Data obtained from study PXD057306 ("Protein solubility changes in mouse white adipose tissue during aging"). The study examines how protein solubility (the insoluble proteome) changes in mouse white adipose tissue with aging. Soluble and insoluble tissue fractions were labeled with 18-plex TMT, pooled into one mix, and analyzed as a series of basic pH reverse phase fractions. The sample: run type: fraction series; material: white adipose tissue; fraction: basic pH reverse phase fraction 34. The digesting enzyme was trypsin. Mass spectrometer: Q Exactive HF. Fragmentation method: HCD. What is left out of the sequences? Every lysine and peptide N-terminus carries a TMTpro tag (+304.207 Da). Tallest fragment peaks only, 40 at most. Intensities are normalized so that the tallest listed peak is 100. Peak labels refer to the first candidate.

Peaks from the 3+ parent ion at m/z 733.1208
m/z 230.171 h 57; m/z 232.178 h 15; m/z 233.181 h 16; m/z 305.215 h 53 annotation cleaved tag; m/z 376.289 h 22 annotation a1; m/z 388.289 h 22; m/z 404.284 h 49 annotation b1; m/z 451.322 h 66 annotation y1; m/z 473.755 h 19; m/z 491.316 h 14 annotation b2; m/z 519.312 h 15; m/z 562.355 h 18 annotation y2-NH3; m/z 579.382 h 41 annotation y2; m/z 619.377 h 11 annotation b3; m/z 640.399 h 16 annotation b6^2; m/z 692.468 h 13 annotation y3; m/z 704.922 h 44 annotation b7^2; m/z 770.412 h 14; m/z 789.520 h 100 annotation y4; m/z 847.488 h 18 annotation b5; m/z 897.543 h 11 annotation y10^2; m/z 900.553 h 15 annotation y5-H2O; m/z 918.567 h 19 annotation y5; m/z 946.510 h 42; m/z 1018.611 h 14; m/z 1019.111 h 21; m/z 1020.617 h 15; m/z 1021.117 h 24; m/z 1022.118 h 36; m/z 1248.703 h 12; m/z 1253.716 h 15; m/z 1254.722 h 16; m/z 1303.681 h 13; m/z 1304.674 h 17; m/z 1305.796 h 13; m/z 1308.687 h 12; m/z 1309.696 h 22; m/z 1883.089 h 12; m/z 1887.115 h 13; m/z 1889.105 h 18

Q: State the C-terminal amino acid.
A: K (lysine).

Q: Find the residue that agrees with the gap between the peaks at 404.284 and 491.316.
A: The spacing comes out at 87.032. That corresponds to serine (S), residue mass 87.032.

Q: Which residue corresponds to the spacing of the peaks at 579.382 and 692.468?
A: Observed 113.086, residue mass 113.084, matched to leucine or isoleucine (L/I).

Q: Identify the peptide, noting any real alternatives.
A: VSQDLKEPLQK
Certainty: confident, 99%

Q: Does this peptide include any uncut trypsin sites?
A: Missed cleavages: 1; C-terminal to K6.